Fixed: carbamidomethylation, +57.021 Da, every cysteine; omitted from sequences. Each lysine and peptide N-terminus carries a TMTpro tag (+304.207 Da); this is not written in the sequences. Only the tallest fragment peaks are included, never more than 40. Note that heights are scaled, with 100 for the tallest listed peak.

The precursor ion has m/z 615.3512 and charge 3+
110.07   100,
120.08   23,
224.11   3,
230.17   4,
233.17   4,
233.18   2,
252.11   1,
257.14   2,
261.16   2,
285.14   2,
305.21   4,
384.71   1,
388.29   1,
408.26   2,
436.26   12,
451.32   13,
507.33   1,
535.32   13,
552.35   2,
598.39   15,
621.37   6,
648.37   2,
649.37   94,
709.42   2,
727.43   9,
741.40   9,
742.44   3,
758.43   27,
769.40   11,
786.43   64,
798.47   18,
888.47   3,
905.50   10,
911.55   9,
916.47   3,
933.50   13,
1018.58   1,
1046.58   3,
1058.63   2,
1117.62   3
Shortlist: {"MVNHFIAEFK": "99%"}
Mods: only the fixed ones
Chemical formula: C74[13C]14H136N16[15N]4O20S
Calculated mass: 1843.0312 Da
Cleavages seen: 9 of 9
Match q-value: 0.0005
Protein: Heat shock cognate 71 kDa protein (HSPA8, P11142)
Location: 237-246
Organism: Homo sapiens
Residues whose order the peaks leave open: none
Interpreted peaks:
- imm. H, 110.07
- b3, 649.37
- b4, 786.43
- a4, 758.43
- imm. F, 120.08
- y4, 798.47
- y2, 598.39
- b5, 933.50
- y1, 451.32
- b2, 535.32
- b1, 436.26
- b4-NH3, 769.40
- a5, 905.50
- y3, 727.43
- y5, 911.55
- a3, 621.37
- whole tag, 305.21
- FI-CO internal, 233.17
- b5-NH3, 916.47
- b6, 1046.58
- b7, 1117.62
- NH-CO internal, 224.11
- y3-H2O, 709.42
- a1, 408.26
- HF-CO internal, 257.14
- HF internal, 285.14
- y6, 1058.63
- FI internal, 261.16
- b4-H2O++, 384.71
- NH internal, 252.11
- a6, 1018.58
- a2, 507.33

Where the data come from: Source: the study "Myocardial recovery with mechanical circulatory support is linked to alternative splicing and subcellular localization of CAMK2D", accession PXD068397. Derived from Homo sapiens. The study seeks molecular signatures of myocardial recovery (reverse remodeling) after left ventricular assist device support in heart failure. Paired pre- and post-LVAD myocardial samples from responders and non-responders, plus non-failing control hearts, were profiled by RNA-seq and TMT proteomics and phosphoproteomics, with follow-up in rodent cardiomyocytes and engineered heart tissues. Digestion protease: trypsin. MS/MS acquired on Q Exactive HF-X. Fragments with a clear isotope pattern were recalculated as singly charged ions.